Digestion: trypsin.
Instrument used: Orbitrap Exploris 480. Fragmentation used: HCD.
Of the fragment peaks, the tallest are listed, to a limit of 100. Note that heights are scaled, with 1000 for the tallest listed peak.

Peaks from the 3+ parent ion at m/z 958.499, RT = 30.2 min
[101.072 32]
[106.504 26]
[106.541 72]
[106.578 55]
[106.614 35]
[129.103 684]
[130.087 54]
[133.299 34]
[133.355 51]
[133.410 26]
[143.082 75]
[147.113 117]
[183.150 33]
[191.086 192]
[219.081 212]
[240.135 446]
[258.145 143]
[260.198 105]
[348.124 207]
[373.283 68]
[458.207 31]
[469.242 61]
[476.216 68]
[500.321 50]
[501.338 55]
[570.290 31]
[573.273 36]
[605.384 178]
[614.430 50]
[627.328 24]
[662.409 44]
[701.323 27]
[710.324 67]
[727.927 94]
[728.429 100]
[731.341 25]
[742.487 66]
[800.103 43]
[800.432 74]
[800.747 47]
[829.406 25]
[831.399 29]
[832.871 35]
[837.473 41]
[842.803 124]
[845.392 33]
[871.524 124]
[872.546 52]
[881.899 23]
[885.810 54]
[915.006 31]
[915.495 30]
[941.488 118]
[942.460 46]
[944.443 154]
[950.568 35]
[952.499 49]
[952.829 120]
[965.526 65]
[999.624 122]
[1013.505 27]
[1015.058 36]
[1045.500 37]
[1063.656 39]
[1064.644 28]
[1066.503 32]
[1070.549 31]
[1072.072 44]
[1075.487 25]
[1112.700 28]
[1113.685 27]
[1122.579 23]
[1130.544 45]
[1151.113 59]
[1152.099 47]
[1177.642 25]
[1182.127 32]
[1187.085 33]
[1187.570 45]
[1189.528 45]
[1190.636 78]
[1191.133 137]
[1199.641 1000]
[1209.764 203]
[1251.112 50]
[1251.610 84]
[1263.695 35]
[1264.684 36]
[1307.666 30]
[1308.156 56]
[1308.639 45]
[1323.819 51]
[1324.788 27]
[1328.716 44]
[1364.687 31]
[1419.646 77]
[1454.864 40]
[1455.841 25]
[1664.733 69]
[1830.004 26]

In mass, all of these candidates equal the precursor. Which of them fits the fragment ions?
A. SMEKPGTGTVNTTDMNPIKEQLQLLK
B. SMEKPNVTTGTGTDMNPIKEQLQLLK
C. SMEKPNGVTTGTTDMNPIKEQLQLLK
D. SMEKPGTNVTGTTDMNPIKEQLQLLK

D. Series b and y, matched ions: 35 for A, 34 for B, 36 for C and 40 for D.

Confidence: 0.99
What each peak is:
y1 147.11
y2 260.20
y3 373.28
y4 501.34
y5 614.43
y6 742.49
y7 871.52
y8 999.62
y8++ 500.32
y9 1112.70
y10 1209.76
y10++ 605.38
y11 1323.82
y11++ 662.41
y12 1454.86
y12++ 727.93
y16++ 915.01
y17++ 965.53
y18++ 1015.06
y19++ 1072.07
y21++ 1151.11
y22++ 1199.64
y23++ 1263.70
y24+++ 885.81
b2 219.08
b3 348.12
b4 476.22
b5 573.27
b7 731.34
b8 845.39
b9 944.44
b10 1045.50
b14 1419.65
b14++ 710.32
b16 1664.73
b16++ 832.87
b20++ 1066.50
b21++ 1130.54
b22++ 1187.09
b23++ 1251.11
b24++ 1307.67
y1-H2O 129.10
y1-NH3 130.09
y22-H2O++ 1190.64
y22-NH3++ 1191.13
b4-H2O 458.21
b14-H2O++ 701.32
a2 191.09
parent-H2O+++ 952.50
parent-NH3+++ 952.83
internal-EK-H2O 240.14
internal-EK 258.15
internal-PGTNV 469.24
internal-PGTNVT 570.29
imm. Q 101.07
y12++ M+1 728.43
b23++ M+1 1251.61